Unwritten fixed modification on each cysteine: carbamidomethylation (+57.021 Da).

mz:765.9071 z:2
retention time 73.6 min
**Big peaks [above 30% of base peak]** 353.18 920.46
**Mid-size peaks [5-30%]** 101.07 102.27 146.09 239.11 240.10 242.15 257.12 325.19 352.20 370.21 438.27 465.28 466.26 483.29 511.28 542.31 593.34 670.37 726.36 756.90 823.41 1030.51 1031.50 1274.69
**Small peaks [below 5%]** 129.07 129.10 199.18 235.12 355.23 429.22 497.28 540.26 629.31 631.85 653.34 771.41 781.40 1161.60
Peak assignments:
101.07 a1
235.12 PH internal
239.11 b2-H2O
240.10 b2-NH3
242.15 QI internal
257.12 b2
352.20 b3-H2O
353.18 b3-NH3
355.23 QII internal
370.21 b3
429.22 PPPH internal
465.28 b4-H2O
466.26 b4-NH3
483.29 b4
511.28 b9-H2O^2
542.31 PPPHI internal
593.34 b5-H2O
629.31 y5
631.85 b11-H2O^2
670.37 PPPHIQ internal
726.36 y6
756.90 parent-H2O^2
823.41 y7
920.46 y8
1030.51 y9-H2O
1031.50 y9-NH3
1161.60 y10
1274.69 y11
Assignment: QQIIQPPPHIQTM (prob. 0.99)
Modified residues: none
Monoisotopic mass: 1529.8024 Da
Intensity explained: 86%
Cleavages seen: 7 of 12
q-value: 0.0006
From protein: YLP motif-containing protein 1 (YLPM1, P49750)
Protein's organism: Homo sapiens
Termini: one end was not made by the enzyme
Residues the ladder does not order: H9-M13

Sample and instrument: The sample was taken from Homo sapiens. Experimental condition: material: prefrontal cortex, sarkosyl-insoluble filament extract; clinical group: FTLD-TDP type C; extract: sarkosyl-insoluble, chymotrypsin digest; fraction: 4. For digestion, chymotrypsin was used. The measurements used Q Exactive Plus as the mass spectrometer and HCD for fragmentation.